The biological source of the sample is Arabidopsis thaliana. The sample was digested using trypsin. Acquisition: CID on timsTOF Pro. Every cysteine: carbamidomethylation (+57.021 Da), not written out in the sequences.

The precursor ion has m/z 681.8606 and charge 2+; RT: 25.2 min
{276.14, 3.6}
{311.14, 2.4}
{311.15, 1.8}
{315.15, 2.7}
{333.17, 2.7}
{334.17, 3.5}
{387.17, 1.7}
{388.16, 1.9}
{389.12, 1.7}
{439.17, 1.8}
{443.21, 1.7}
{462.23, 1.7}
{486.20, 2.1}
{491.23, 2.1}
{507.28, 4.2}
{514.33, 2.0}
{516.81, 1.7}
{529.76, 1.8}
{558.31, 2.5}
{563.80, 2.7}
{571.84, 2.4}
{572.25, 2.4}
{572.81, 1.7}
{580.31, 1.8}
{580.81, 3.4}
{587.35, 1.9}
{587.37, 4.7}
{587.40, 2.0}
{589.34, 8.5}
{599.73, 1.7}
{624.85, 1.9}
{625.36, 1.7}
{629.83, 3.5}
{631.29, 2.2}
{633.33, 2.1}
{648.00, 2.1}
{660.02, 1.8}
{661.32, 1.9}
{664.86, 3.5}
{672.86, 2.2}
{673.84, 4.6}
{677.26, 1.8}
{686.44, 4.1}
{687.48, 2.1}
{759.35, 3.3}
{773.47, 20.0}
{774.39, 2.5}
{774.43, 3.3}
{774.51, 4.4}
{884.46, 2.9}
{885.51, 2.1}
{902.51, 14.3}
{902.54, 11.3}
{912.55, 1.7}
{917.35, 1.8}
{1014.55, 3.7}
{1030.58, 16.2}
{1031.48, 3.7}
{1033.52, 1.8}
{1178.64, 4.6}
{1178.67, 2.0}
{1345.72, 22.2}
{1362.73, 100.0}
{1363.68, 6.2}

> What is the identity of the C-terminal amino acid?
Lysine [K].

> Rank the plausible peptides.
#1 NAFQESVGNRLK - 0.99

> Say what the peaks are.
587.35  y5+
686.44  y6+
773.47  y7+
902.51  y8+
1030.58  y9+
589.34  y10++
624.85  y11++
507.28  y9-NH3++
580.31  y10-H2O++
580.81  y10-NH3++
315.15  b3-H2O+
443.21  b4-H2O+
572.25  b5-H2O+
759.35  b7-NH3+
672.86  precursor-H2O++
1362.73  precursor+